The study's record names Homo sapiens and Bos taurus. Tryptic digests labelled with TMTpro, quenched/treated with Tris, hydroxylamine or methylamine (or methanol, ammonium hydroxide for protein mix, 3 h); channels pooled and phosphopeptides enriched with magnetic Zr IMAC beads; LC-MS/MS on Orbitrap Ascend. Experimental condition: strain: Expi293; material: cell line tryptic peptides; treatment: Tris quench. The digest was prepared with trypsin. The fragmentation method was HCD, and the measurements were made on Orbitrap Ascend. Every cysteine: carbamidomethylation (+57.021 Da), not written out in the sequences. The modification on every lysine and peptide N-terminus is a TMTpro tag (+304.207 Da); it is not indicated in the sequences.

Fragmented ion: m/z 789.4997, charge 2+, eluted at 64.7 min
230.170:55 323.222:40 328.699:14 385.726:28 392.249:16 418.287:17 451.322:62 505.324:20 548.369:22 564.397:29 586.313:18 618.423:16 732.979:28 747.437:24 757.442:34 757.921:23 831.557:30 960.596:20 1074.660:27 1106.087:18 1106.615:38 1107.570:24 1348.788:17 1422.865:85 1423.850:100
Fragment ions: y1 +K (451.322), y2 +I (564.397), y5 +GPI (831.557), y6 +E (960.596), b1 +S (392.249), b2 +I (505.324), b3 +I (618.423)
Proposed sequence: SIIEGPIIK, 99%
Modifications: only the fixed ones
Monoisotopic mass: 1577.0049 Da
Precursor mass error: -12.7 ppm
Explained intensity: 24%
Bond coverage: 6 of 8
Protein match: Structural maintenance of chromosomes flexible hinge domain-containing protein 1 (SMCHD1, A6NHR9)
Location: 1350-1358
Residues whose order the peaks leave open: G5-I7